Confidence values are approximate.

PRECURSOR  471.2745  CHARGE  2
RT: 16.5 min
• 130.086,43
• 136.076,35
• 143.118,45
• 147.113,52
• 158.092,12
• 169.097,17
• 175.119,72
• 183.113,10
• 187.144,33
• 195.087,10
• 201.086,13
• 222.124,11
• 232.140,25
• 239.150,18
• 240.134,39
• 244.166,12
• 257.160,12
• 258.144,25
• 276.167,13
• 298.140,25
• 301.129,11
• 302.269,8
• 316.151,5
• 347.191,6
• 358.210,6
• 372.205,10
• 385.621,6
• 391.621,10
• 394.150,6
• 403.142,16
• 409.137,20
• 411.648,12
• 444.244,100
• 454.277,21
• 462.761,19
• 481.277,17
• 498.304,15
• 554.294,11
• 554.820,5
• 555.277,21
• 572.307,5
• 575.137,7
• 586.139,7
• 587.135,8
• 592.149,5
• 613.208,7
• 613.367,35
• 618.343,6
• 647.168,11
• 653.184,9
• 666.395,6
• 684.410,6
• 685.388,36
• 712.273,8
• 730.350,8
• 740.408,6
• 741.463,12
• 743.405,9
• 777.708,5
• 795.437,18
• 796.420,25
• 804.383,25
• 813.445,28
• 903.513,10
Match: KQLQPAEK 0.99
Molecular formula: C41H72N12O13 | Calculated mass: 940.5342 Da | Error: +0.3 ppm | Share of listed intensity explained: 48% | Bonds covered: 7 of 7 | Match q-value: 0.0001 | Organism: Mus musculus
Peak assignments:
147.113 y1
347.191 y3
444.244 y4
572.307 y5
685.388 y6
813.445 y7
257.160 b2
498.304 b4
666.395 b6
795.437 b7
130.086 y1-NH3
258.144 y2-H2O
554.294 y5-H2O
555.277 y5-NH3
796.420 y7-NH3
239.150 b2-H2O
240.134 b2-NH3
481.277 b4-NH3
462.761 prec-NH3++
169.097 int PA
201.086 int AE
298.140 int PAE

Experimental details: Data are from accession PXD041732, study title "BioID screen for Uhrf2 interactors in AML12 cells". Origin (species): Mus musculus. The study asks which proteins interact with the ubiquitin ligase Uhrf2 in hepatocytes, since Uhrf2 regulates liver regeneration. AML12 cells with doxycycline-inducible Uhrf2-BioID were biotin-labelled, some also treated with the proteasome inhibitor MG-132, and biotinylated proteins were pulled down with streptavidin for mass spectrometry. Sample details: strain: AML12; material: hepatocyte cell line cells; genotype: doxycycline-inducible Uhrf2-BioID; treatment: doxycycline + MG-132; dose: doxycycline 10 ug/ml, MG-132 5 uM; medium: DMEM, 10% FBS, 1% penicillin/streptomycin, 50 uM biotin; extract: streptavidin pull-down of biotinylated proteins. Protein digestion was performed with trypsin. Acquired on Q Exactive HF.